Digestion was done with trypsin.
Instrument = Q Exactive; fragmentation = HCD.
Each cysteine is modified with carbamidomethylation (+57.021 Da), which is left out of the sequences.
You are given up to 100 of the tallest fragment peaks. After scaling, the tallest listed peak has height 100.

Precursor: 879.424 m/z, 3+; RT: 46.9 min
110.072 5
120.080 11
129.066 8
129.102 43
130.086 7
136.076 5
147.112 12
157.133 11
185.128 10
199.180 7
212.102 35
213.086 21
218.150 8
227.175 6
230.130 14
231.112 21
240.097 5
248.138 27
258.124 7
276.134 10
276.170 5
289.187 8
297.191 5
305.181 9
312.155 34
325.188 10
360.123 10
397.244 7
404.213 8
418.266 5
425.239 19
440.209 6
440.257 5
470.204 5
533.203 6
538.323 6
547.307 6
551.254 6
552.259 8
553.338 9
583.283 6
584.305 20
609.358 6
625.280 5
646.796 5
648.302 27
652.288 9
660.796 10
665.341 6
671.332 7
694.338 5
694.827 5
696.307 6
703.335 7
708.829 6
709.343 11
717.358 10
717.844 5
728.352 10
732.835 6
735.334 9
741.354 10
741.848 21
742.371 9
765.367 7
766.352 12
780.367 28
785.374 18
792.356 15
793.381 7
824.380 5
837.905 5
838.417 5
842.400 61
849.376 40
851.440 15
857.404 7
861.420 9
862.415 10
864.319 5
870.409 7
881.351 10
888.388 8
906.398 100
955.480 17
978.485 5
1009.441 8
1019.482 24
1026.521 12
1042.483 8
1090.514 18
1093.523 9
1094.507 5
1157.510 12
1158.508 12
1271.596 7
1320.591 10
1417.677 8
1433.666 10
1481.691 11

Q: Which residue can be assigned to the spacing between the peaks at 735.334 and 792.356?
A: The gap amounts to 57.022; the matching residue is glycine (G) at residue mass 57.021.

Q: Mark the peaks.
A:
* 147.112 = y1
* 218.150 = y2
* 289.187 = y3
* 404.213 = y4
* 551.254 = y5
* 648.302 = y6
* 735.334 = y7
* 792.356 = y8
* 849.376 = y9
* 906.398 = y10
* 1019.482 = y11
* 1090.514 = y12
* 129.066 = b2
* 533.203 = b5
* 881.351 = b8
* 1009.441 = b9
* 1320.591 = b12
* 660.796 = b12++
* 1433.666 = b13
* 129.102 = y1-H2O
* 130.086 = y1-NH3
* 584.305 = y6-CH4SO
* 671.332 = y7-CH4SO
* 728.352 = y8-CH4SO
* 785.374 = y9-CH4SO
* 842.400 = y10-CH4SO
* 888.388 = y10-H2O
* 955.480 = y11-CH4SO
* 1026.521 = y12-CH4SO
* 240.097 = b3-H2O
* 864.319 = b8-NH3
* 652.288 = b12-NH3++
* 708.829 = b13-NH3++
* 765.367 = b14-NH3++
* 312.155 = internal PDV
* 360.123 = internal PM(ox)D
* 425.239 = internal PDVI
* 538.323 = internal PDVII
* 609.358 = internal PDVIIA
* 120.080 = F immonium

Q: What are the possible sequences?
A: GAEQM(ox)NSFKPDVIIALGGGSPM(ox)DAAK, very likely

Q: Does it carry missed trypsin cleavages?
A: Missed cleavages: none.

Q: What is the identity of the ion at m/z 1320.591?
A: Peak at m/z 1320.591, assigned b12: the first 12 residues (GAEQMNSFKPDV), charge 1+.

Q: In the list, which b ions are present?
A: b2, b5, b8, b9, b12 and b13.